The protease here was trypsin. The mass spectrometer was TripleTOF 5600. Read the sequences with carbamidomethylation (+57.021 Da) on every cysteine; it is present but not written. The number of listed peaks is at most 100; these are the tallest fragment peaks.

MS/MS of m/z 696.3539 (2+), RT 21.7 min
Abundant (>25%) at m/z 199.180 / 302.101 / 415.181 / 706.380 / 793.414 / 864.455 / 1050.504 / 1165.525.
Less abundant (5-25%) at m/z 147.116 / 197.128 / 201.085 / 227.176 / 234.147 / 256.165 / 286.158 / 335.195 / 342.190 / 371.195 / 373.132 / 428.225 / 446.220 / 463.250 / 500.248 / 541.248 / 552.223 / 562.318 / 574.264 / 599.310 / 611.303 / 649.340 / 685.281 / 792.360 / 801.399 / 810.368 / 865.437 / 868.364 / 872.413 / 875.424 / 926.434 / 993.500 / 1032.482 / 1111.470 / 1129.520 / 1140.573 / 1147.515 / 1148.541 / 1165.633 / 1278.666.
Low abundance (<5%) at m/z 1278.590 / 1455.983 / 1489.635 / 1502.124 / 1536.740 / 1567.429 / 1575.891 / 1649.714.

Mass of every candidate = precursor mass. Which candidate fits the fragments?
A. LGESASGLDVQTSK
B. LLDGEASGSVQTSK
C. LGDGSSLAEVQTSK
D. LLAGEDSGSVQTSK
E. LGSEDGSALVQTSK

Option B: LLDGEASGSVQTSK.

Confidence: 0.99
Ions assigned:
1165.525	y12
864.455	y9
793.414	y8
199.180	a2
1050.504	y11
302.101	DGE internal
706.380	y7
335.195	y3
993.500	y10
562.318	y5
463.250	y4
227.176	b2
649.340	y6
1032.482	y11-H2O
1147.515	y12-H2O
574.264	y12-H2O^2
234.147	y2
599.310	b6
446.220	y4-NH3
147.116	y1
1140.573	b12-H2O